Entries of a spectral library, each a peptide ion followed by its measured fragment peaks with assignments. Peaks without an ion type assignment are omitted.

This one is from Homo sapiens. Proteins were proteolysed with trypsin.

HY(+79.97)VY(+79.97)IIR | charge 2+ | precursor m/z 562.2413
353.101|33 (a2)
381.095|51 (b2)
644.319|37 (y4)
723.201|43 (b4)
743.394|100 (y5)
808.289|16 (a5)
836.274|23 (b5)
986.423|37 (y6)
Chance of being right: 99%

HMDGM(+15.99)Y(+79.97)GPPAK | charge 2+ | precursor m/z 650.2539
269.109|32 (b2)
315.208|32 (y3)
384.133|31 (b3)
618.251|79 (precursor-CH4SO 2+)
641.248|100 (precursor-H2O 2+)
870.226|31 (b7-H2O)
888.242|23 (b7)
916.372|34 (y8)
967.397|40 (y9-CH4SO)
1031.396|38 (y9)
1153.378|46 (b10)
1162.429|53 (y10)
Chance of being right: 90%

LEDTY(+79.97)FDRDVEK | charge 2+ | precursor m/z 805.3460
258.145|24 (y2-H2O)
276.157|20 (y2)
441.191|20 (b4-H2O)
490.249|31 (y4)
617.760|19 (y9-H2O 2+)
618.234|25 (b9 2+)
626.767|73 (y9 2+)
646.351|100 (y5)
684.282|68 (y10 2+)
684.782|84 (y10 2+ isotope)
702.245|34 (b5)
732.301|24 (b11 2+)
740.287|31 (y11-NH3 2+)
756.355|41 (precursor-H3PO4 2+)
761.377|19 (y6)
796.336|85 (precursor-H2O 2+)
908.449|23 (y7)
909.449|24 (y7 isotope)
964.330|41 (b7)
1151.478|40 (y8)
1235.458|60 (b9)
Chance of being right: 99%

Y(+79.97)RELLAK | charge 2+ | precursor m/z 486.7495
201.122|2 (y2-NH3)
218.147|2 (y2)
331.236|8 (y3)
378.178|4 (b5 2+)
383.108|2 (b2-NH3)
400.136|7 (b2)
444.315|4 (y4)
478.234|2 (precursor-NH3 2+)
501.187|12 (a3)
529.181|25 (b3)
573.357|4 (y5)
614.269|23 (a4)
642.263|67 (b4)
727.353|39 (a5)
755.349|100 (b5)
798.390|21 (a6)
826.388|53 (b6)
Chance of being right: 99%